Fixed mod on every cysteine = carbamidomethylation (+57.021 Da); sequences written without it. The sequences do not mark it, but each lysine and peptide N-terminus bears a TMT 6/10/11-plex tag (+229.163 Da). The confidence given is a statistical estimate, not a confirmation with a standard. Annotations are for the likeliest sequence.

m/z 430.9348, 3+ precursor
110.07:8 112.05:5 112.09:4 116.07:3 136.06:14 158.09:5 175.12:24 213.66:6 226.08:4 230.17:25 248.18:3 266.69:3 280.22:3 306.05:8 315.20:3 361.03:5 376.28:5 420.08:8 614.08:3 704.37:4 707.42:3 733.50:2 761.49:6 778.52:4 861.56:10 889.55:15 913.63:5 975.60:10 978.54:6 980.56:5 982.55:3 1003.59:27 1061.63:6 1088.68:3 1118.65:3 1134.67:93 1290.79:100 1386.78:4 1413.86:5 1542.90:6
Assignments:
175.12 y1
704.37 y6
761.49 b3
889.55 b4
1003.59 b5
158.09 y1-NH3
733.50 a3
861.56 a4
975.60 a5
1290.79 p
112.09 imm R-NH3
230.17 cleaved tag
Candidate sequences:
#1 KSSQNLR | very high, 98%
Mods: only the fixed ones
Chemical formula: C49[13C]8H101N15[15N]2O16
Calculated mass: 1289.7821 Da
Mass error: +0.3 ppm
Intensity explained: 51%
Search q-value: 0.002
Protein: Rab-like protein 3 (RABL3, Q5HYI8)
Location: 101-107
Species: Homo sapiens
Neutral mass: 1289.783 Da
Stretches of unproven order: none

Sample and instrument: The analysed material came from Homo sapiens. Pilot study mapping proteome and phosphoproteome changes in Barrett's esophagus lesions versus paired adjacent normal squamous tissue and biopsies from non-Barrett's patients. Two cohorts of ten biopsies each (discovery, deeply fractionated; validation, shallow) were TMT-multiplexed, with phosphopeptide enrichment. Experimental condition: material: esophageal biopsy; multiplexed: Barrett's esophagus, paired adjacent normal and non-Barrett's control biopsies. Protease used: trypsin. Recorded on Q Exactive HF-X. Processing: isotope clusters collapsed and converted to charge 1; other peaks left as measured.